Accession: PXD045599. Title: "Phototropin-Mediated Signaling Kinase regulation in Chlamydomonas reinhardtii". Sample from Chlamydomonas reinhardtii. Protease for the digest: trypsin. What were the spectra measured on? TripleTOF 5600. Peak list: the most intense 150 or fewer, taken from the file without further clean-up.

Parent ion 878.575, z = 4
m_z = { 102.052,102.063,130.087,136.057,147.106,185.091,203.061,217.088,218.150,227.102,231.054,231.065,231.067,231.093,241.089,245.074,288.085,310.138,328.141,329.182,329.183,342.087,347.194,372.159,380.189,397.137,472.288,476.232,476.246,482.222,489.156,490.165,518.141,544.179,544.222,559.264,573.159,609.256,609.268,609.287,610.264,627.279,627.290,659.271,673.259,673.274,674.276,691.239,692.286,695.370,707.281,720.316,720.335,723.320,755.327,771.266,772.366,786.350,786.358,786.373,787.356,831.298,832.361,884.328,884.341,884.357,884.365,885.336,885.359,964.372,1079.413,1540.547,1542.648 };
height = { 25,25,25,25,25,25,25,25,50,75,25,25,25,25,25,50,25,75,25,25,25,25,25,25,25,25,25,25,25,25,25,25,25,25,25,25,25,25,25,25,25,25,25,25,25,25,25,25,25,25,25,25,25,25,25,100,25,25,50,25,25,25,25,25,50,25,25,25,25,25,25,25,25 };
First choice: RM[+15.9949]GT[+79.9663]NDLPETTDDEEGDDDDDDDEDEEEAK - fairly high, 90%
Matched intensity: 17%; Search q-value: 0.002; Observed mass: 3510.271 Da; Order taken from the database: R1-L7, P8-D21, D23-E24, D25-E26, A29-K30
Ion assignments:
y2 218.150
y3 347.194
y4 476.232
y6 720.316
y8 964.372
y9 1079.413
b7 884.328
y1-NH3 130.087
y3-H2O 329.182
b6-H3PO4 673.274
b7-H3PO4 786.358
b7-H3PO4 isotope 787.356